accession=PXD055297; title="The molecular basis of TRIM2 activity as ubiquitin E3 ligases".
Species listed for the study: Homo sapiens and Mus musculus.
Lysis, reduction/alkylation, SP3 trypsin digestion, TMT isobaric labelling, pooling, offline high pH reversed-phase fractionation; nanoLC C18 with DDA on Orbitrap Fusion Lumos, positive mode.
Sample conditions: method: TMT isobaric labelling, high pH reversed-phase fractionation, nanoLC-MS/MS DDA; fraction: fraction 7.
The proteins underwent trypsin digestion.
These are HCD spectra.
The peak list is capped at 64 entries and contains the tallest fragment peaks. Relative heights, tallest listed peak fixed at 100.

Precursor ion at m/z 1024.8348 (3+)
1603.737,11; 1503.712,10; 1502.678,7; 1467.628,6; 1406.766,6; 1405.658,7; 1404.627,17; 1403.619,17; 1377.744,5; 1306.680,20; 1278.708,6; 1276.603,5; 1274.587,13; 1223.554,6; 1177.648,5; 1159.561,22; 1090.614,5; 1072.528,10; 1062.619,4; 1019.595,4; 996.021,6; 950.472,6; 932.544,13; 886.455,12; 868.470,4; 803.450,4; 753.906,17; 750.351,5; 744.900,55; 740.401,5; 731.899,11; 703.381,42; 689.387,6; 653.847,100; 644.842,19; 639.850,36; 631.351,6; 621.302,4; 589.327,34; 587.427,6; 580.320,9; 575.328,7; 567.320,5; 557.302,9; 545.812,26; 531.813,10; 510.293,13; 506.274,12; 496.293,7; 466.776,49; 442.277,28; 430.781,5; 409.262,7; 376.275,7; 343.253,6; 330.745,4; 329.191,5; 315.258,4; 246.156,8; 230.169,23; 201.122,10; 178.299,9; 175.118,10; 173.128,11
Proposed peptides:
1. [+229.1629]-K[+229.1629]TEDSASEVTVEDSGESLEDLM[+15.9949]AR (very strong, 99%)
PTMs: a TMT 6/10/11-plex tag on the N-terminus, a TMT 6/10/11-plex tag on K1 and oxidation on M22
Monoisotopic mass: 3071.4858 Da
Backbone bonds with an ion: 16 of 23
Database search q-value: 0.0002
Ions assigned:
173.128: internal VT-CO
175.118: y1
201.122: internal VT
230.169: cleaved tag
246.156: y2
329.191: y3-CH4SO
409.262: b3^2
442.277: y4-CH4SO
466.776: b4^2
506.274: y4
510.293: b5^2
545.812: b6^2
557.302: y5-CH4SO
580.320: b7-H2O^2
587.427: b1
589.327: b7^2
621.302: y5
644.842: b8-H2O^2
653.847: b8^2
703.381: b9^2
744.900: b10-H2O^2
750.351: y6
753.906: b10^2
932.544: b4
1062.619: a6
1072.528: y10-CH4SO
1090.614: b6
1159.561: y11-CH4SO
1177.648: b7
1223.554: y11
1274.587: y12-CH4SO
1306.680: b8
1403.619: y13-CH4SO
1404.627: y13-CH4SO 13C
1405.658: b22-NH3^2
1467.628: y13
1603.737: y15-CH4SO